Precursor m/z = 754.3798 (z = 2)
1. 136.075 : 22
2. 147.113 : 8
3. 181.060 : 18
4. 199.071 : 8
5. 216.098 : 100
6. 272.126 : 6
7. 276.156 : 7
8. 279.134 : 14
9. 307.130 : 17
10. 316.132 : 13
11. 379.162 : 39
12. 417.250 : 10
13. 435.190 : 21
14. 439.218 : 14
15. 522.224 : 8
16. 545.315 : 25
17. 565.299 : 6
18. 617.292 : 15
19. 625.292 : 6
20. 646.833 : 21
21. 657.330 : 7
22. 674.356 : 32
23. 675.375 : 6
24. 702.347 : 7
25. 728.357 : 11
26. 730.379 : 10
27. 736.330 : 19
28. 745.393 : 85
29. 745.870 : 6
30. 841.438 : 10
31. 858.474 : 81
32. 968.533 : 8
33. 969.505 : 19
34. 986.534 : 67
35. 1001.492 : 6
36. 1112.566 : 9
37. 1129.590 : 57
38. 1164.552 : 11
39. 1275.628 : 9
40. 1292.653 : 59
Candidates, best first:
- SQYE(+14.02)QLAEQNRK, fairly confident
Chemical formula: C63H102N20O23; Calculated monoisotopic mass: 1506.7427 Da; Error: +1.6 ppm; From protein: Keratin, type I cytoskeletal 10 (KRT10, P13645); Taxon: Homo sapiens; Precursor neutral mass: 1506.745 Da; Order not fixed by the main ion series: S1-Q2, N10-R11
Peaks accounted for: 147.11 is y1, 417.25 is y3, 545.32 is y4, 674.36 is y5, 745.39 is y6, 858.47 is y7, 986.53 is y8, 1129.59 is y9, 565.30 is y9(2+), 1292.65 is y10, 646.83 is y10(2+), 216.10 is b2, 379.16 is b3, 522.22 is b4, 657.33 is y5-NH3, 728.36 is y6-NH3, 841.44 is y7-NH3, 968.53 is y8-H2O, 969.51 is y8-NH3, 1112.57 is y9-NH3, 1275.63 is y10-NH3, 702.35 is y11-NH3(2+), 199.07 is b2-NH3, 745.87 is precursor-NH3(2+), 279.13 is int. YE(+14.02)-CO, 307.13 is int. YE(+14.02), 136.08 is imm(Y)

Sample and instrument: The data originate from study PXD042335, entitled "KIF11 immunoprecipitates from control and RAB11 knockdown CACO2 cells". This one is from Homo sapiens. Conditions of this sample: strain: Caco2; material: cell lysate immunoprecipitate. Digestion: trypsin. Mass spectrometer: Q Exactive HF. Fragmentation method: HCD.